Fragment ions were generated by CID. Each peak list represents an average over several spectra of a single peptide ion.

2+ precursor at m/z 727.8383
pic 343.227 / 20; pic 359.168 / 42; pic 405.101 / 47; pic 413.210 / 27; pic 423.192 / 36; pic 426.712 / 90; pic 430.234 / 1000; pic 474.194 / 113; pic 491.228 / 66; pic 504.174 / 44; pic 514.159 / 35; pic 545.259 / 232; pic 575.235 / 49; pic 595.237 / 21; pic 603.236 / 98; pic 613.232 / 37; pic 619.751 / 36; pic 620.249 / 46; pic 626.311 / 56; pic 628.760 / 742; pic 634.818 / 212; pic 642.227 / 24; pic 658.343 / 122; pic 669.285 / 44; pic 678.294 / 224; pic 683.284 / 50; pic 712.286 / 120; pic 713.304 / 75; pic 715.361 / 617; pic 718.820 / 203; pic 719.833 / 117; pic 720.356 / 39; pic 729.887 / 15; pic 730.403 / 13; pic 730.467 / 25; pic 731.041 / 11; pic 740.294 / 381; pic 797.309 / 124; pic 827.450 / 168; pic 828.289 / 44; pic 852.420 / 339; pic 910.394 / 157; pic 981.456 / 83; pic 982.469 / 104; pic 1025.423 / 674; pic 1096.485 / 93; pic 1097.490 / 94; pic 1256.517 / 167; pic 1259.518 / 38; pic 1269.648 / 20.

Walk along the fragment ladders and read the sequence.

The precursor appears at m/z 727.8383 with charge 2+; its neutral mass is 1453.662 Da.

y ladder (C-terminus first), start = water + proton (19.018):
y? 430.234: +411.216 = residues not identified by this step
y? 545.259: +115.025 = D
y? 658.343: +113.084 = L/I
y? 715.361: +57.018 = G
y? 852.420: +137.059 = H
y? 981.456: +129.036 = E
y? 1096.485: +115.029 = D
y? 1256.517: +160.032 = a gap that fits C + G (order open)
Delta mass, final y ion to intact peptide (MH+): 198.15 = a mass that would fit V + V

Start at 1.007 (a proton) and follow the b series from the N-terminus:
b? 359.168: +358.161 = residues not identified by this step
b? 474.194: +115.026 = D
b? 603.236: +129.042 = E
b? 740.294: +137.058 = H
b? 797.309: +57.015 = G
b? 910.394: +113.085 = L/I
b? 1025.423: +115.029 = D
Last b ion to MH+ minus water: 411.24 = residues not identified by this step

Putting the steps together: [gap 198.15][gap 160.032]DEHGLD[gap 411.216]. This is not a full sequence. L = Leu or Ile.

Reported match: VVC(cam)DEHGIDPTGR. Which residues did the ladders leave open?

- VV: calculated 198.137, observed 198.15
- C(cam): calculated 160.031, observed 160.032
- PTGR: calculated 411.223, observed 411.216
Whole peptide: calculated 1453.662 Da, measured 1453.662.

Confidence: 0.99
Peak labels: 359.168 -> b3, 405.101 -> int C(cam)DE, 413.210 -> y4-NH3, 423.192 -> int HGID, 426.712 -> y8++, 430.234 -> y4, 474.194 -> b4, 491.228 -> y9++, 504.174 -> int VC(cam)DE, 545.259 -> y5, 575.235 -> a5, 603.236 -> b5, 619.751 -> y11-H2O++, 620.249 -> y11-NH3++, 628.760 -> y11++, 658.343 -> y6, 669.285 -> y12-H2O++, 678.294 -> y12++, 715.361 -> y7, 718.820 -> precursor-H2O++, 740.294 -> b6, 797.309 -> b7, 852.420 -> y8, 910.394 -> b8, 981.456 -> y9, 1025.423 -> b9, 1096.485 -> y10, 1097.490 -> y10 iso1, 1256.517 -> y11